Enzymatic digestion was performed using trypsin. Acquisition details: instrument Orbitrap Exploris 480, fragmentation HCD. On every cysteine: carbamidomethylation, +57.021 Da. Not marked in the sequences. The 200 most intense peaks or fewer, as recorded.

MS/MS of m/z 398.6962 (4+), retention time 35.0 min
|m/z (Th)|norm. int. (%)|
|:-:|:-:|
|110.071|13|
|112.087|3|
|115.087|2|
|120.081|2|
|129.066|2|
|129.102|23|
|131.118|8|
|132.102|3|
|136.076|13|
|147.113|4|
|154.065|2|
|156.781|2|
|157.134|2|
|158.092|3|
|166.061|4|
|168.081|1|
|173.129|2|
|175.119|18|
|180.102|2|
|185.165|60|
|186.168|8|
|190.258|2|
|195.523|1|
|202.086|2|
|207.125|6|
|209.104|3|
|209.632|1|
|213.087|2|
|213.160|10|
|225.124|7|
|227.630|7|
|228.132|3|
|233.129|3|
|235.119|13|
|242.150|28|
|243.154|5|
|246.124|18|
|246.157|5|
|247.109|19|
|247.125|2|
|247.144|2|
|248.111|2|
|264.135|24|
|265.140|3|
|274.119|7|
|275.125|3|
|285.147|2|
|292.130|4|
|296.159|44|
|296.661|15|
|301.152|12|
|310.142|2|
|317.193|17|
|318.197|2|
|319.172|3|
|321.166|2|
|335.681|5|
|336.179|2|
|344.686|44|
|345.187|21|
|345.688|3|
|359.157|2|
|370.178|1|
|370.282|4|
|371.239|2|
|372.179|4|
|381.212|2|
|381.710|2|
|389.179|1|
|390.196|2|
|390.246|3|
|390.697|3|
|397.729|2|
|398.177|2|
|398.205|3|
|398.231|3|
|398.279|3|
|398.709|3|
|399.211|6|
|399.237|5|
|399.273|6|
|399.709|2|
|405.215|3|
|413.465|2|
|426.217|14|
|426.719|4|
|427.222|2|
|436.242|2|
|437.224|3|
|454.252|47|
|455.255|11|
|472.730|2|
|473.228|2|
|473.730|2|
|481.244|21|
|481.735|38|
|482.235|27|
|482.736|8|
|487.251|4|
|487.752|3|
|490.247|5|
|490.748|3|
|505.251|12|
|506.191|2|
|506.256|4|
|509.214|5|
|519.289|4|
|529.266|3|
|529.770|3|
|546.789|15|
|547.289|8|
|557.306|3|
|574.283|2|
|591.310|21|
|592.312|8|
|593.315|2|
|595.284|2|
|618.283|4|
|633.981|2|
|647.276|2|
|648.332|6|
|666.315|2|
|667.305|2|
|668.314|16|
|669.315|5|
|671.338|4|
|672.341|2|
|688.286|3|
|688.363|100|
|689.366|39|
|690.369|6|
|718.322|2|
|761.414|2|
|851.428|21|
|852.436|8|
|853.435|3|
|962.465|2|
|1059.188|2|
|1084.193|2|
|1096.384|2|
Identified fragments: 175.119: y1, 648.332: y5, 487.251: y8 2+, 519.289: y4, 158.092: y1-NH3, 233.129: a2, 487.752: y8 2+ isotope, 390.246: y3, 112.087: imm(R-NH3), 473.228: b12 3+, 761.414: y6, 381.212: y6 2+, 472.730: b8 2+, 381.710: y6 2+ isotope, 310.142: b5 2+
Peptide: LM(ox)KDDPDLEESKR (90%)
PTMs: oxidation on M2 | Molecular formula: C65H110N18O26S | Matched intensity: 5% | Bond coverage: 6 of 12 | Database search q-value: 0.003 | Measured neutral mass: 1590.756 Da
Likely interfering peptide: VLQYPHHAAR/3 at m/z 397.88, with 213.160: b2, 246.157: y2, 317.193: y3, 454.252: y4, 591.310: y5, 688.363: y6, 851.428: y7